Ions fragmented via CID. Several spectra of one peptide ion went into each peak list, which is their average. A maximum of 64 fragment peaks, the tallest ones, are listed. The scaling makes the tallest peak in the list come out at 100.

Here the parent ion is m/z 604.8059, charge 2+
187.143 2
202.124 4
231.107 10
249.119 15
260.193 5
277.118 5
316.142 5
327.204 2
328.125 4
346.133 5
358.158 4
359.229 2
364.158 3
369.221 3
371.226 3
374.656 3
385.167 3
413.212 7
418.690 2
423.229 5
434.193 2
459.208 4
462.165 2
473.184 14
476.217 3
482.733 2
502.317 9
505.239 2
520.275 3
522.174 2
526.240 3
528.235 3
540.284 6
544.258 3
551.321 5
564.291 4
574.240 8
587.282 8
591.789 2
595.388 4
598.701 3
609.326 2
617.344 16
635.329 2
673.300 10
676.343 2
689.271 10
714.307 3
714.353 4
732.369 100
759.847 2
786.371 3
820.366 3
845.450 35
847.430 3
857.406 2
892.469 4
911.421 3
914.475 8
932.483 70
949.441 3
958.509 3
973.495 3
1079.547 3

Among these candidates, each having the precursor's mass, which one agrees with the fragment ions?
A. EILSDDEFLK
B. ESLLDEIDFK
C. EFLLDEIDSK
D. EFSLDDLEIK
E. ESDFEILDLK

(D)

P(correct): 0.99
Fragment annotation:
* 249.119 = a2
* 260.193 = y2
* 277.118 = b2
* 316.142 = internal SLD
* 346.133 = b3-H2O
* 358.158 = internal DLE
* 371.226 = y3-H2O
* 423.229 = y7 2+
* 473.184 = internal DDLE
* 502.317 = y4
* 540.284 = y9 2+
* 574.240 = b5-H2O
* 617.344 = y5
* 689.271 = b6-H2O
* 714.353 = y6-H2O
* 732.369 = y6
* 820.366 = b7
* 845.450 = y7
* 914.475 = y8-H2O
* 932.483 = y8
* 1079.547 = y9